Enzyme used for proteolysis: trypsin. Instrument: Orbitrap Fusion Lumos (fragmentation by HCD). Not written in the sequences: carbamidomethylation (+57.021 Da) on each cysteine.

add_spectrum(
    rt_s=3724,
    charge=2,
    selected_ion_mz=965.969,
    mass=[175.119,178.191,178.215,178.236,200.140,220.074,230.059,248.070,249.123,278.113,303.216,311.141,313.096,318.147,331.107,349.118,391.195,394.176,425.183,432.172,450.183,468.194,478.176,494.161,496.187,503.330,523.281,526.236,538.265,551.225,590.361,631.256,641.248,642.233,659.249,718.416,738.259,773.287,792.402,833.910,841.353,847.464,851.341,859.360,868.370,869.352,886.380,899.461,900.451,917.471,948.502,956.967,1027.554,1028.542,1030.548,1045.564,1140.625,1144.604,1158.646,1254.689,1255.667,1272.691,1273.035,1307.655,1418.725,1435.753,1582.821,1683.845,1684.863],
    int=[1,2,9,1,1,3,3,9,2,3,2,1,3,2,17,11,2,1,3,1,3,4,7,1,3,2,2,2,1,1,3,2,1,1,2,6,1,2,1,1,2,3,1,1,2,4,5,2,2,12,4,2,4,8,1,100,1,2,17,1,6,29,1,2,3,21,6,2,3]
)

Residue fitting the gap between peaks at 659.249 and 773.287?
Observed difference: 114.038. Matching residue: asparagine (N). Residue mass: 114.043.

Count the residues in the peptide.
The peptide is 16 residues long.

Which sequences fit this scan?
CSTFYNLPTEQSSLRK
Estimated probability: 99%

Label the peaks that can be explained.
{"a2": 220.074, "b2-18": 230.059, "b2": 248.070, "internal TF": 249.123, "internal YN": 278.113, "y2": 303.216, "internal FY": 311.141, "b3-18": 331.107, "b3": 349.118, "internal YNL": 391.195, "internal FYN": 425.183, "internal EQSS": 432.172, "a4": 468.194, "b4-18": 478.176, "b4": 496.187, "y4": 503.330, "y9^2+": 523.281, "internal FYNL": 538.265, "y5": 590.361, "a5": 631.256, "b5": 659.249, "y6": 718.416, "b6": 773.287, "y7": 847.464, "b7-18": 868.370, "b7-17": 869.352, "b7": 886.380, "y8": 948.502, "prec-18^2+": 956.967, "y9-18": 1027.554, "y9-17": 1028.542, "y9": 1045.564, "y10": 1158.646, "y11-18": 1254.689, "y11-17": 1255.667, "y11": 1272.691, "y12-17": 1418.725, "y12": 1435.753, "y13": 1582.821}

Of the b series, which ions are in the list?
b2, b3, b4, b5, b6 and b7.

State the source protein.
Complement C3 (LOC714514, A0A5F7ZKP5), residues 1573 to 1588.

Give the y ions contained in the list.
y2, y4, y5, y6, y7, y8, y9, y10, y11, y12 and y13.